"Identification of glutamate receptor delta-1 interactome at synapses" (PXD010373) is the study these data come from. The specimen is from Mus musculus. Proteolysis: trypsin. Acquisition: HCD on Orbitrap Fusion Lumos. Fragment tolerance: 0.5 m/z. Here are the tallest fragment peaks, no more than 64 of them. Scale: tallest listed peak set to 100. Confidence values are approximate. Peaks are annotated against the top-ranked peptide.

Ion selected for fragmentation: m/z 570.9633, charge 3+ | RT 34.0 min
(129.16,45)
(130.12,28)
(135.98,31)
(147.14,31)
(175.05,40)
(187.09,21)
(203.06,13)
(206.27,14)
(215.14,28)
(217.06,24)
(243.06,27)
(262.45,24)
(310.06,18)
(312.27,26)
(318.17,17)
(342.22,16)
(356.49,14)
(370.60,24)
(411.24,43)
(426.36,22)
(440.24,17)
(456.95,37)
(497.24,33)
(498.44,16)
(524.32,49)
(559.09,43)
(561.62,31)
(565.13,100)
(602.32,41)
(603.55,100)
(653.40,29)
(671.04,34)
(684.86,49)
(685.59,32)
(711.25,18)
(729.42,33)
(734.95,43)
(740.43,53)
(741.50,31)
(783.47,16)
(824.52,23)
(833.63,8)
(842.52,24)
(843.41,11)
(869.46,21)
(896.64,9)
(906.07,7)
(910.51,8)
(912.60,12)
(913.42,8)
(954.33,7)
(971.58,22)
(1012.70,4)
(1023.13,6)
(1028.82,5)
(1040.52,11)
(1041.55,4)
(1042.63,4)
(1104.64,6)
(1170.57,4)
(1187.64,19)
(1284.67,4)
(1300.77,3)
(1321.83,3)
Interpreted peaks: 175.05 = y1; 206.27 = y3++; 215.14 = a2; 243.06 = b2; 312.27 = y2; 411.24 = y3; 426.36 = y7-H2O++; 524.32 = y4; 565.13 = p-H2O+++; 653.40 = y5; 671.04 = y11++; 729.42 = b6; 734.95 = y12++; 740.43 = y6; 741.50 = y6 M+1; 824.52 = b7-H2O; 842.52 = b7; 843.41 = b7 M+1; 869.46 = y7; 971.58 = b8; 1040.52 = b9-H2O; 1041.55 = b9-H2O M+1; 1170.57 = b10-NH3; 1187.64 = b10; 1300.77 = b11
Peptide call: EIQRDSLESELVHR
Certainty: near certain
Elemental formula: C71H119N23O26
Theoretical neutral mass: 1709.8697 Da
Precursor mass error: -0.9 ppm
Share of listed intensity explained: 46%
Backbone bonds with an ion: 10 of 13
Protein: Transport and Golgi organization protein 1 homolog (Mia3, Q8BI84)
Protein positions: 532-545
Species: Mus musculus
Observed mass: 1709.868 Da
Order not fixed by the main ion series: E1-I2, R4-S6